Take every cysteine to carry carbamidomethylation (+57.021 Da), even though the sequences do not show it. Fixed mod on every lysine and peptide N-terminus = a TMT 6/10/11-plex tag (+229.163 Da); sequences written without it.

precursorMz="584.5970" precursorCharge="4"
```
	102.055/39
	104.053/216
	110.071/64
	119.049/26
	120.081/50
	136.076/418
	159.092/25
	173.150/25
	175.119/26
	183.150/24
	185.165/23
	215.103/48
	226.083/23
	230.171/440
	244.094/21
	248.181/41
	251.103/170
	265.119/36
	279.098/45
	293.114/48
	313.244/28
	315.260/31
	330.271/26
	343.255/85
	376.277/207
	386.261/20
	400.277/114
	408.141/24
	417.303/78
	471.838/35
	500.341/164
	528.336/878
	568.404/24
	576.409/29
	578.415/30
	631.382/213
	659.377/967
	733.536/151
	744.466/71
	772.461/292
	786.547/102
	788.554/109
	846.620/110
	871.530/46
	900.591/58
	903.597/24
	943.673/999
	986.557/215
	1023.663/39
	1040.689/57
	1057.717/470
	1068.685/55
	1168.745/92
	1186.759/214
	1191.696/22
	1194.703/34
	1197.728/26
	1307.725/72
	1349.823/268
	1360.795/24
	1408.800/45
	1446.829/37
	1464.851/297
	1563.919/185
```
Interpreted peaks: 376.277: y1 | 733.536: y2 | 846.620: y3 | 943.673: y4 | 1057.717: y5 | 1186.759: y6 | 1349.823: y7 | 1464.851: y8 | 1563.919: y9 | 343.255: b1 | 400.277: b2 | 528.336: b3 | 659.377: b4 | 772.461: b5 | 871.530: b6 | 986.557: b7 | 1040.689: y5-NH3 | 1168.745: y6-H2O | 1446.829: y8-H2O | 315.260: a1 | 500.341: a3 | 631.382: a4 | 744.466: a5 | 215.103: int. VD | 226.083: int. EN-H2O | 244.094: int. EN | 251.103: int. DY-CO | 265.119: int. YE-CO | 279.098: int. DY | 293.114: int. YE | 408.141: int. DYE | 568.404: int. PLK | 102.055: imm E | 104.053: imm M | 136.076: imm Y | 230.171: cleaved tag
Best candidate: LGQMIVDYENPLKK, almost certain, 99%
Calculated monoisotopic mass: 2334.3590 Da
Mass error: -0.0 ppm
Bond coverage: 13 of 13
Order not fixed by the main ion series: none

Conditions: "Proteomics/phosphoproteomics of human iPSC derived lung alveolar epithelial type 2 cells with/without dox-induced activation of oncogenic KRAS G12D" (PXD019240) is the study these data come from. Derived from Homo sapiens. Experimental condition: strain: iPSC line with NKX2-1 GFP and SFTPC tdTomato reporters; material: iPSC-derived alveolar epithelial type 2 cells; genotype: doxycycline-inducible KRAS G12D in AAVS1; extract: whole proteome; tmt mix: doxycycline vs vehicle. Peptides were produced with trypsin as the protease. Note that the instrument was Q Exactive HF-X. Charge deconvolution was applied to those fragments whose charge was readable.